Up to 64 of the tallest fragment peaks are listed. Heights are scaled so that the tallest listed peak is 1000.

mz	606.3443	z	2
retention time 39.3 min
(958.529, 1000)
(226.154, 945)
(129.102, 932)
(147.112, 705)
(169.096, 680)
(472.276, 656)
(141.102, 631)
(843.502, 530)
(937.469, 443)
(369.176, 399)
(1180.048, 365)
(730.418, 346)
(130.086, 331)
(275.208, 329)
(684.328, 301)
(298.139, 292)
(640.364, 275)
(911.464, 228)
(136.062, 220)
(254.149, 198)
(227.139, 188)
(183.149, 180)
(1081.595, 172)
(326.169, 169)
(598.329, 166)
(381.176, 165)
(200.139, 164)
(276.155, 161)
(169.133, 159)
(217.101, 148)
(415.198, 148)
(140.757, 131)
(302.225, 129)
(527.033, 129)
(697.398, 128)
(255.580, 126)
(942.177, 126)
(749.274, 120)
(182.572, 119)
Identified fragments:
129.102  y1-H2O
130.086  y1-NH3
147.112  y1
226.154  a2
254.149  b2
275.208  y2
369.176  b3
730.418  y6
843.502  y7
937.469  b8
958.529  y8
Proposed sequence: [+26.0157]-NLDISRPDKK
Assignment confidence: highly likely, 85%
Calculated monoisotopic mass: 1210.6670 Da | Bond coverage: 5 of 9 | Protein: Dolichyl-diphosphooligosaccharide--protein glycosyltransferase subunit STT3A (STT3A, P46977) | Organism: Homo sapiens | Neutral mass: 1210.674 Da | Residues the ladder does not order: N1-L2, S5-D8

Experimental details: Organism: Homo sapiens. Experimental condition: strain: OCI-AML5; material: cells. The protein sample was treated with trypsin for digestion. The mass spectrometer used was Q Exactive HF, with HCD as the fragmentation method.